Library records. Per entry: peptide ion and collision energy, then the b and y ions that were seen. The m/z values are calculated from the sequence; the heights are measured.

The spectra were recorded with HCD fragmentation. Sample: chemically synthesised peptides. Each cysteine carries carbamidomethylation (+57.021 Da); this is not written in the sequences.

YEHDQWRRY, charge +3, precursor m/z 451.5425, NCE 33
(182.081, 100) = y1
(293.113, 2) = b2
(404.714, 17) = y5^2
(462.228, 11) = y6^2
(530.757, 32) = y7^2
(586.273, 6) = b8^2
(595.279, 26) = y8^2

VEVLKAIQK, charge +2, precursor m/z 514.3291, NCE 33
(147.113, 36) = y1
(229.118, 100) = b2
(275.171, 15) = y2
(294.197, 5) = y5^2
(328.187, 30) = b3
(350.739, 6) = y6^2
(388.255, 13) = y3
(400.274, 26) = y7^2
(441.271, 8) = b4
(459.293, 33) = y4
(464.795, 32) = y8^2
(569.366, 5) = b5
(587.388, 44) = y5
(640.403, 13) = b6
(700.472, 56) = y6
(753.487, 7) = b7
(799.540, 70) = y7
(881.545, 5) = b8
(928.583, 23) = y8

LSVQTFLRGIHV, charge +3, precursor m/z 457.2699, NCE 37
(118.086, 6) = y1
(201.123, 36) = b2
(255.145, 100) = y2
(347.722, 2) = y6^2
(368.229, 3) = y3
(421.256, 4) = y7^2
(425.251, 10) = y4
(471.780, 16) = y8^2
(535.809, 20) = y9^2
(581.352, 13) = y5
(585.343, 6) = y10^2
(628.859, 7) = y11^2
(694.436, 19) = y6
(841.504, 35) = y7
(942.552, 64) = y8
(1002.573, 16) = b9
(1070.611, 33) = y9

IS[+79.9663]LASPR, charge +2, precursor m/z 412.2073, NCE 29
(175.119, 13) = y1
(272.172, 23) = y2
(281.090, 13) = b2
(359.204, 44) = y3
(430.241, 100) = y4
(543.325, 60) = y5
(710.323, 19) = y6